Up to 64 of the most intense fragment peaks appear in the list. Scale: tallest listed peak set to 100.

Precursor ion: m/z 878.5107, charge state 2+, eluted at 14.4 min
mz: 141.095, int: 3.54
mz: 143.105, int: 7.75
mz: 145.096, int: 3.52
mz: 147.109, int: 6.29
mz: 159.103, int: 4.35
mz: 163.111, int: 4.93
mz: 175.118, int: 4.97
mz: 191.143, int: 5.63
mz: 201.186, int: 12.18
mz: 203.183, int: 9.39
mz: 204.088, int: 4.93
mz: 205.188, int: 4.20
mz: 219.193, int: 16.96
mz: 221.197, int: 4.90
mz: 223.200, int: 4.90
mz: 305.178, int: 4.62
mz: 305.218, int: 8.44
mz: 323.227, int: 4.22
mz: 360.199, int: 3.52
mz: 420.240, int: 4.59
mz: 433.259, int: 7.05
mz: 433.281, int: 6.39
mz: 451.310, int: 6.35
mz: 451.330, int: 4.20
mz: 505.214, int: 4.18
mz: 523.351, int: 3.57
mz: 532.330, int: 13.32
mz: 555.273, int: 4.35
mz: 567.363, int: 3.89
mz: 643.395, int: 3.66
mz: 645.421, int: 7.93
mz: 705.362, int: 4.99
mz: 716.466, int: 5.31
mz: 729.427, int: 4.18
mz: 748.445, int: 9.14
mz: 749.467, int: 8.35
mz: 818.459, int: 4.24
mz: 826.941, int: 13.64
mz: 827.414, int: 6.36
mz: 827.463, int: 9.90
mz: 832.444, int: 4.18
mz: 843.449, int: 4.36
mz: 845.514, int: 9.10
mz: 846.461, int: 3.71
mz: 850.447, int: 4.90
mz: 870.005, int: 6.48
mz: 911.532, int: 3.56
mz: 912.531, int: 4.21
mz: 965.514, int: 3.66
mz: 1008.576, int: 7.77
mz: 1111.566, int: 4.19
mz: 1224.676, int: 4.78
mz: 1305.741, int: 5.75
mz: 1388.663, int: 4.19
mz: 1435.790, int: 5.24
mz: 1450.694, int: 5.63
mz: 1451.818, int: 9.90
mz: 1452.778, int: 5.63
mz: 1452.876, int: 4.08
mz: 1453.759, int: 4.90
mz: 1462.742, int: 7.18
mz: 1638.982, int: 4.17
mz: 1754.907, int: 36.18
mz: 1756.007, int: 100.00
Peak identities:
  451.310 y(1)
  748.445 y(4)
  911.532 y(5)
  1224.676 y(8)
  532.330 b(2)
  645.421 b(3)
  716.466 b(4)
  845.514 b(5)
  1008.576 b(6)
  1305.741 y(9)-H2O
  870.005 precursor-NH3++
  1756.007 precursor
Potential peptides:
1) (itraq8)-QVLAEYPEAK(itraq8) | 98%
Modifications: an iTRAQ 8-plex tag on the N-terminus and an iTRAQ 8-plex tag on K10
Calculated mass: 1755.0028 Da
Explained intensity: 35%
Bonds covered: 6 of 9
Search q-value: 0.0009
Neutral mass: 1755.007 Da
Order not shown by the fragments: Q1-V2, P7-A9

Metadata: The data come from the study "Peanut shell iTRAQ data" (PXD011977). This one is from Arachis hypogaea. Protein digestion was performed with trypsin. What were the spectra measured on? TripleTOF 5600.